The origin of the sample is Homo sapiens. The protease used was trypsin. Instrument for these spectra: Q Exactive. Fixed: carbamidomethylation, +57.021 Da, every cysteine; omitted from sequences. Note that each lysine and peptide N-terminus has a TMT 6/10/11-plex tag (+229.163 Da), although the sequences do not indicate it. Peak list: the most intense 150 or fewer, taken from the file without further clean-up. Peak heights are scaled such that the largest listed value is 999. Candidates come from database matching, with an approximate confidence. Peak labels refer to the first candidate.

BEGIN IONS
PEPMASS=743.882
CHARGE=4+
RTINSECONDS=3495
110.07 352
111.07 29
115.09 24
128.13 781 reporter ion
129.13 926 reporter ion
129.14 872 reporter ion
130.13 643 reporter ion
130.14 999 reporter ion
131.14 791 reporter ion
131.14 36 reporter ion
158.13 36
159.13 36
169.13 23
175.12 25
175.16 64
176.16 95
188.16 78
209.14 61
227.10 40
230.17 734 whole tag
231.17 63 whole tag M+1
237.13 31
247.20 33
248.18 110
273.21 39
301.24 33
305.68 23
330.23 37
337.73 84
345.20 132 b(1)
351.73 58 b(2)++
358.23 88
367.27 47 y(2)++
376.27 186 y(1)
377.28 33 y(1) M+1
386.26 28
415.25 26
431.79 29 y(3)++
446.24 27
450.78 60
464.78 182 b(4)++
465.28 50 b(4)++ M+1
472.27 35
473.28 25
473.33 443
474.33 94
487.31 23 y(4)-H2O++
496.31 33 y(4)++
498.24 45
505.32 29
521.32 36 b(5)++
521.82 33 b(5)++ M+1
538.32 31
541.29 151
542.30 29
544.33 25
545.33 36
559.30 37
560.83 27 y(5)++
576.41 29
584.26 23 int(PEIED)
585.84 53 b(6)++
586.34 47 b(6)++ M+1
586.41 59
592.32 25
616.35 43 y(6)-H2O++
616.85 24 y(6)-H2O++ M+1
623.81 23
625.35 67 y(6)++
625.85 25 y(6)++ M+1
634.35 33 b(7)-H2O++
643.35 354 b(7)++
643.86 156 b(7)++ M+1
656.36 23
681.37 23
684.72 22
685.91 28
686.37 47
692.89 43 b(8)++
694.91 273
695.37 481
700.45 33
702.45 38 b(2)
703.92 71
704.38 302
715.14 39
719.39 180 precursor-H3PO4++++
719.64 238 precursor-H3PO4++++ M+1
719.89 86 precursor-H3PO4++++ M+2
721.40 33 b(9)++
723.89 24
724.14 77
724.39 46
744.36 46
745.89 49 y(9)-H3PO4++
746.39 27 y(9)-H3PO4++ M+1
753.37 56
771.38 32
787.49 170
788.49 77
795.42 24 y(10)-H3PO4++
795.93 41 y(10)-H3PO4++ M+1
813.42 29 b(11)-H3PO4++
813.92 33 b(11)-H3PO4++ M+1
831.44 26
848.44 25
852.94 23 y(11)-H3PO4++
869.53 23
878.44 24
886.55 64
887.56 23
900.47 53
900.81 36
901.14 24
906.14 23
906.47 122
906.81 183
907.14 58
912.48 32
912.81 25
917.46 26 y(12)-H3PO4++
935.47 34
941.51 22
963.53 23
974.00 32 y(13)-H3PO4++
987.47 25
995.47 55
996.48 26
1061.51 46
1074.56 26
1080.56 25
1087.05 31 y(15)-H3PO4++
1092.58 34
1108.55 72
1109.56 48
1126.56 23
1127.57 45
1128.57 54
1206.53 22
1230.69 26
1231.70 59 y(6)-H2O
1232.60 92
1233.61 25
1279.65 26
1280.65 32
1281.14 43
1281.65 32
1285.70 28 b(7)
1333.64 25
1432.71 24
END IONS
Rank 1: DKPEIEDVGS(ph)DEEEEKK (near certain)
Modifications: phosphorylation on S10; Monoisotopic mass: 2971.5086 Da; Share of listed intensity explained: 58%; Neutral mass: 2971.499 Da